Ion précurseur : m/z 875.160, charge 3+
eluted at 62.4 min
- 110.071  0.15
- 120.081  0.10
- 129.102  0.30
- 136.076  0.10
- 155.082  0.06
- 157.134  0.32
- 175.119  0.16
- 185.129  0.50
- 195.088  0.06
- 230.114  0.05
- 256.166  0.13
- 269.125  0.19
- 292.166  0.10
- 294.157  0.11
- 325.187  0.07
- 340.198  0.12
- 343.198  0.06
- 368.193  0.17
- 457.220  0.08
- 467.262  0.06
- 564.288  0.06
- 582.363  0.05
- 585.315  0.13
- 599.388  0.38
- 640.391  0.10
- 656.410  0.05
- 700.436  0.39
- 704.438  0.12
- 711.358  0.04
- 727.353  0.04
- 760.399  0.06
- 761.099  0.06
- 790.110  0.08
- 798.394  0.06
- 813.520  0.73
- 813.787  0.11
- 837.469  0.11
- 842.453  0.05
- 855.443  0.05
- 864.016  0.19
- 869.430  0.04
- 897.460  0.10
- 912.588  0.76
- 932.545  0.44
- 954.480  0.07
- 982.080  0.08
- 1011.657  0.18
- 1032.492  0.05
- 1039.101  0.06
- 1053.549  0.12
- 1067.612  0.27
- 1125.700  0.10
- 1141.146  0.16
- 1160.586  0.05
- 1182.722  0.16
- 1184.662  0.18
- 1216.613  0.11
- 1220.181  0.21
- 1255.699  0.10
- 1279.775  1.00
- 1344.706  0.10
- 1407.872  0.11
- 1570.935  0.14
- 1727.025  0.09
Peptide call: IAASFGNVHGVYKPGNVVLTPTILR
Probability correct: 99%
Alternative assignments: none
Calculated mass: 2622.4646 Da | Intensity explained: 89% | Measured neutral mass: 2622.458 Da | Termini: one end was not made by the enzyme | Residues the ladder does not order: P21-L24
Peak annotations:
H immonium	110.071
F immonium	120.081
Y immonium	136.076
int(PG)	155.082
a2	157.134
y1	175.119
b2	185.129
int(HG)	195.088
int(AAS)	230.114
b3	256.166
int(PGN)	269.125
int(YK)	292.166
int(VHG)	294.157
b4-H2O	325.187
b4	343.198
int(PGNV)	368.193
int(HGVY)	457.220
int(PGNVV)	467.262
y5-NH3	582.363
y5	599.388
y12 2+	640.391
y6	700.436
y13 2+	704.438
b8	760.399
y22 3+	790.110
y7	813.520
y23 3+	813.787
y24 3+	837.469
y16 2+	864.016
b9	897.460
y8	912.588
y17 2+	932.545
b10	954.480
y18 2+	982.080
y9	1011.657
y19 2+	1039.101
b11	1053.549
y20 2+	1067.612
y10	1125.700
y21 2+	1141.146
y11	1182.722
y22 2+	1184.662
b12	1216.613
y23 2+	1220.181
y24 2+	1255.699
y12	1279.775
b13	1344.706
y13	1407.872
y14	1570.935
y16	1727.025

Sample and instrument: The protein sample was treated with trypsin for digestion. Precursors were fragmented using HCD.